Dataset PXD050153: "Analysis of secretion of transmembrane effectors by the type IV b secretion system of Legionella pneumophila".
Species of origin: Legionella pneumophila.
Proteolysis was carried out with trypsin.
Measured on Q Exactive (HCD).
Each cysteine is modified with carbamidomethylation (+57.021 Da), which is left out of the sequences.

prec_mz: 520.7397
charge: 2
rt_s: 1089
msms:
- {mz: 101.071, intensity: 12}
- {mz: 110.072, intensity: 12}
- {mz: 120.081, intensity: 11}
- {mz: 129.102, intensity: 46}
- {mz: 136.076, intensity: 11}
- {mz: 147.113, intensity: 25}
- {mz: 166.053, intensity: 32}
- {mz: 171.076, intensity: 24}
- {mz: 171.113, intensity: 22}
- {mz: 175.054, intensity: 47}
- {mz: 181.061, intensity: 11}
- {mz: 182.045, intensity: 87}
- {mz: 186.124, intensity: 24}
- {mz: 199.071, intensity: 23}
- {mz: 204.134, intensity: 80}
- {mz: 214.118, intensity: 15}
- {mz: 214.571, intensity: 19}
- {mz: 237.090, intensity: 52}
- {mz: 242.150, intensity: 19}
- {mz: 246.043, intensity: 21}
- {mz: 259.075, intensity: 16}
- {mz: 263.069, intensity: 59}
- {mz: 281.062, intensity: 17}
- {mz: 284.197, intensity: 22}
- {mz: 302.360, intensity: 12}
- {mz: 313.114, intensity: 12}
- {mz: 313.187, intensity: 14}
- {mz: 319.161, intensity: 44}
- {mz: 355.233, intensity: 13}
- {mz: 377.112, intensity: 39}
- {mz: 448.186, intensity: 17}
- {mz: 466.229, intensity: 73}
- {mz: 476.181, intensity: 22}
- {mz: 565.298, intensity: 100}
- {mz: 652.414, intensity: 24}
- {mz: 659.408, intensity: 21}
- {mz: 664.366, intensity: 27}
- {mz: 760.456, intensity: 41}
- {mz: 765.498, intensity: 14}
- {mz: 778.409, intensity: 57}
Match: DM[+15.9949]NVVFDGK (0.99)
Modifications: oxidation on M2
Molecular formula: C44H69N11O16S
Theoretical neutral mass: 1039.4644 Da
Precursor error: +0.4 ppm
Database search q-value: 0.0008
Residues whose order the peaks leave open: D1-M2
Assignments: imm(F) at 120.08, y1-H2O at 129.10, y1 at 147.11, y2-H2O at 186.12, b2-CH4SO at 199.07, y2 at 204.13, internal NV at 214.12, b2 at 263.07, b3-CH4SO at 313.11, internal NVV at 313.19, y3 at 319.16, b3 at 377.11, a4 at 448.19, y4 at 466.23, b4 at 476.18, y5 at 565.30, y6 at 664.37, y7 at 778.41